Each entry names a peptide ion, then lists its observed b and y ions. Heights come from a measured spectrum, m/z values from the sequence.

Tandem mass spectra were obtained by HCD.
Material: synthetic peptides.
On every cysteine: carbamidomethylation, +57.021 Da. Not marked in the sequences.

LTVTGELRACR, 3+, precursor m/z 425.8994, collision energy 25
215.139: 11.0 (b2)
338.190: 5.0 (y5^2)
431.222: 10.0 (y7^2)
481.745: 40.0 (y8^2)
531.280: 100.0 (y9^2)
581.803: 57.0 (y10^2)

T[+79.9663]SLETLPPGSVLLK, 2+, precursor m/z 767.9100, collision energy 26
147.113: 2.0 (y1)
260.197: 2.0 (y2)
382.137: 4.0 (b3)
612.228: 1.0 (b5)
616.403: 1.0 (y6)
713.456: 3.0 (y7)
810.508: 100.0 (y8)
923.592: 11.0 (y9)
1024.640: 15.0 (y10)
1153.683: 18.0 (y11)
1353.799: 1.0 (y13)

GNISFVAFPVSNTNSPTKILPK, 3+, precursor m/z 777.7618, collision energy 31
147.113: 8.0 (y1)
172.072: 69.0 (b2)
244.166: 92.0 (y2)
285.156: 20.0 (b3)
357.250: 19.0 (y3)
372.188: 12.0 (b4)
470.334: 4.0 (y4)
519.256: 5.0 (b5)
598.429: 2.0 (y5)
606.851: 1.0 (y11^2)
618.325: 6.0 (b6)
650.367: 15.0 (y12^2)
689.362: 3.0 (b7)
699.901: 4.0 (y13^2)
748.428: 100.0 (y14^2)
796.529: 11.0 (y7)
821.962: 39.0 (y15^2)
857.480: 22.0 (y16^2)
883.561: 6.0 (y8)
907.015: 13.0 (y17^2)
980.549: 8.0 (y18^2)
997.604: 9.0 (y9)
1024.065: 10.0 (y19^2)
1098.652: 6.0 (y10)
1212.695: 9.0 (y11)
1299.727: 21.0 (y12)
1398.795: 5.0 (y13)
1495.848: 40.0 (y14)
1642.916: 4.0 (y15)
1713.953: 2.0 (y16)

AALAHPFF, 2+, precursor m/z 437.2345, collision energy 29
143.081: 75.0 (b2)
166.086: 31.0 (y1)
256.166: 9.0 (b3)
313.155: 17.0 (y2)
366.197: 6.0 (y6^2)
410.207: 100.0 (y3)
464.262: 9.0 (b5)
547.266: 18.0 (y4)
561.314: 3.0 (b6)
618.303: 32.0 (y5)
708.383: 5.0 (b7)
731.388: 65.0 (y6)
802.425: 22.0 (y7)

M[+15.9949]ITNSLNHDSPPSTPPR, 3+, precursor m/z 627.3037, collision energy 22
261.127: 26.7 (b2)
362.174: 6.7 (b3)
369.224: 6.7 (y3)
376.208: 66.7 (y7^2)
521.735: 6.7 (b9^2)
545.767: 3.3 (y10^2)
565.251: 16.7 (b10^2)
602.789: 6.7 (y11^2)
613.777: 10.0 (b11^2)
654.357: 30.0 (y6)
659.331: 6.7 (y12^2)
702.847: 10.0 (y13^2)
751.410: 16.7 (y7)
759.868: 20.0 (y14^2)
810.392: 100.0 (y15^2)
838.442: 6.7 (y8)
866.934: 6.7 (y16^2)
1129.494: 13.3 (b10)

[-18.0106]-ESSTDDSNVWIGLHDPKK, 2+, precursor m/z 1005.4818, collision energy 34
147.113: 11.0 (y1)
275.208: 12.0 (y2)
286.103: 7.0 (b3)
372.261: 100.0 (y3)
387.151: 13.0 (b4)
487.287: 13.0 (y4)
502.178: 17.0 (b5)
617.205: 27.0 (b6)
624.346: 21.0 (y5)
697.383: 2.0 (y12^2)
704.237: 20.0 (b7)
737.430: 7.0 (y6)
794.452: 55.0 (y7)
818.280: 5.0 (b8)
907.536: 33.0 (y8)
917.348: 49.0 (b9)
1093.615: 50.0 (y9)
1103.428: 7.0 (b10)
1192.684: 10.0 (y10)
1306.727: 8.0 (y11)
1393.759: 8.0 (y12)
1638.703: 5.0 (b15)

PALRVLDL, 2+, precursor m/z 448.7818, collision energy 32
132.102: 21.0 (y1)
169.097: 19.0 (b2)
219.645: 8.0 (b4^2)
247.129: 13.0 (y2)
269.179: 7.0 (b5^2)
282.181: 2.0 (b3)
325.721: 6.0 (b6^2)
383.235: 22.0 (b7^2)
438.282: 14.0 (b4)
537.351: 12.0 (b5)
615.382: 20.0 (y5)
650.435: 18.0 (b6)
728.466: 52.0 (y6)
765.462: 32.0 (b7)
799.504: 100.0 (y7)

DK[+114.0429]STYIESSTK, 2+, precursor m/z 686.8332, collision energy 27
147.113: 3.0 (y1)
248.160: 4.0 (y2)
335.193: 5.0 (y3)
358.172: 29.0 (b2)
422.225: 14.0 (y4)
445.204: 13.0 (b3)
546.252: 3.0 (b4)
551.267: 19.0 (y5)
629.320: 20.0 (y10^2)
664.351: 18.0 (y6)
709.315: 5.0 (b5)
822.399: 5.0 (b6)
827.415: 19.0 (y7)
928.462: 30.0 (y8)
951.442: 3.0 (b7)
1015.494: 100.0 (y9)
1038.474: 1.0 (b8)

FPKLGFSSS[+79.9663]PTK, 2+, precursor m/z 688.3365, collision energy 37
147.113: 100.0 (y1)
245.128: 37.0 (b2)
248.160: 18.0 (y2)
345.213: 58.0 (y3)
373.223: 32.0 (b3)
486.307: 37.0 (b4)
543.329: 10.0 (b5)
614.802: 10.0 (y11^2)
777.429: 8.0 (b7)
833.344: 12.0 (y7)
890.366: 30.0 (y8)
1003.450: 33.0 (y9)
1131.545: 13.0 (y10)